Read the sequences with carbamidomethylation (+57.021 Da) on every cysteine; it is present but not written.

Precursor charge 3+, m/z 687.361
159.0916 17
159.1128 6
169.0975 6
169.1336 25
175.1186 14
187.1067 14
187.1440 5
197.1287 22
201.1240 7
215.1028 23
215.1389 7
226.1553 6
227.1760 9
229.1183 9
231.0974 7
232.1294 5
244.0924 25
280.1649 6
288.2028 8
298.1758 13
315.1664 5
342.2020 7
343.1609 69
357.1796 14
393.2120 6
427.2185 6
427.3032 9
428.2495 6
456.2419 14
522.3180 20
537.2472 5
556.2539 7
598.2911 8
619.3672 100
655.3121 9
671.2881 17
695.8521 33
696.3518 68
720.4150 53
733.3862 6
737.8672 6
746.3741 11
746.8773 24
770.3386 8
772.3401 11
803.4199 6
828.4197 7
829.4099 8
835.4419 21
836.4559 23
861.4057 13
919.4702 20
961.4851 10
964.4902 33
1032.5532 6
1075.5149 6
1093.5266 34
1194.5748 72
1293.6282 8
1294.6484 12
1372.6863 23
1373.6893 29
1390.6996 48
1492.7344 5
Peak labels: 175.1186: y1 +R, 288.2028: y2 +L, 522.3180: y4 +PH, 619.3672: y5 +P, 720.4150: y6 +T, 835.4419: y7 +D, 964.4902: y8 +E, 1093.5266: y9 +E, 1194.5748: y10 +T, 1390.6996: y12 +PV, 695.8521: y12^2, 746.3741: y13^2 +T, 215.1028: b2 +VD, 343.1609: b3 +Q, 456.2419: b4 +I, 1075.5149: y9-18, 1372.6863: y12-18, 737.8672: y13-17^2, 187.1067: a2, 315.1664: a3, 428.2495: a4, 169.1336: PV-28 internal, 187.1440: LT-28 internal, 197.1287: PV internal, 201.1240: VT internal, 215.1389: LT internal, 227.1760: IL internal, 231.0974: TE internal, 244.0924: DQ internal, 280.1649: TPV-18 internal, 298.1758: TPV internal, 357.1796: DQI internal, 427.2185: PVTE internal, 671.2881: PVTEED internal, 1373.6893: y12-18 13C
Possible sequences:
- VDQILTPVTEEDTPPHLR [99%]
Molecular formula: C90H146N24O31 | Intensity explained: 71% | Cleavages seen: 14 of 17 | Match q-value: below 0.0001 | From protein: ubiquitinyl hydrolase 1 (SMACR_02643, A0A8S9A397) | Position in protein: 553-570 | Taxon: Sordaria macrospora | Stretches of unproven order: V1-D2, P7-V8, P15-H16

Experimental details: Sampled organism(s): Sordaria macrospora. Conditions of this sample: strain: R19027 (wild type); genotype: wild type; genome: PRJNA391581; material: mycelium; time: 7 days; medium: BMM liquid medium; method: trypsin digestion, pH 8. Digestion: trypsin.